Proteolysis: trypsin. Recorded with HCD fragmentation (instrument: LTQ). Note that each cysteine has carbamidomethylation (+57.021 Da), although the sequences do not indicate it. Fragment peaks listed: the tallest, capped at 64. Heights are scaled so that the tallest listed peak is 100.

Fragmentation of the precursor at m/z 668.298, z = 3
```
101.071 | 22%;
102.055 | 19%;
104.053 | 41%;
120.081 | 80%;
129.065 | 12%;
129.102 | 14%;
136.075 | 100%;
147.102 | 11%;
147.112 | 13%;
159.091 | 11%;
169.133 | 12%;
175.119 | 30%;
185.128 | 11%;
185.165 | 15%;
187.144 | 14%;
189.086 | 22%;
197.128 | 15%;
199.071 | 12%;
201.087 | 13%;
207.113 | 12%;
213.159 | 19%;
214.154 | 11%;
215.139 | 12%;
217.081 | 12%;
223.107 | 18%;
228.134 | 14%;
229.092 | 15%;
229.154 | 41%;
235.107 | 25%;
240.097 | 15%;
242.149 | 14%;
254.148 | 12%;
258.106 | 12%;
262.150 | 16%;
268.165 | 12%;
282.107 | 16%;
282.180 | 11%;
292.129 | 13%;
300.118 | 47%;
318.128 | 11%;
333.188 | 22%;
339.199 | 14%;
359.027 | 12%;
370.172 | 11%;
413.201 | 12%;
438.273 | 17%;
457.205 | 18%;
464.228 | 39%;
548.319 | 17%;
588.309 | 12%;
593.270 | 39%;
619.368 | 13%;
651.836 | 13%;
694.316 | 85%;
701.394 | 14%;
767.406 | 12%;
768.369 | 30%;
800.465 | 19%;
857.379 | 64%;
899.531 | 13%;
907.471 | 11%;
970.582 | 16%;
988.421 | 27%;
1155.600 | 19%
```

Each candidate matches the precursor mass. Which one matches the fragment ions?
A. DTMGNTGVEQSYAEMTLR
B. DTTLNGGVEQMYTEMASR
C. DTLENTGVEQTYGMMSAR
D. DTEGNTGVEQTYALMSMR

B

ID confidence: high, 99%
Fragment matches: {"y1": 175.119, "y2": 262.150, "y3": 333.188, "y4": 464.228, "y5": 593.270, "y6": 694.316, "y7": 857.379, "y8": 988.421, "b2": 217.081, "b3": 318.128, "b2-H2O": 199.071, "b3-H2O": 300.118, "b4-H2O": 413.201, "a2": 189.086, "int TL-CO": 187.144, "int TL": 215.139, "int LN": 228.134, "int NGG": 229.092, "int EQ-H2O": 240.097, "int EQ": 258.106, "imm. Q": 101.071, "imm. E": 102.055, "imm. M": 104.053, "imm. Y": 136.075}
Likely co-fragmented peptide: VPGLAVVLVGEQR (2+), giving b2 197.128, b3 254.148, b5 438.273, y5 588.309, y6 701.394, y7 800.465, y8 899.531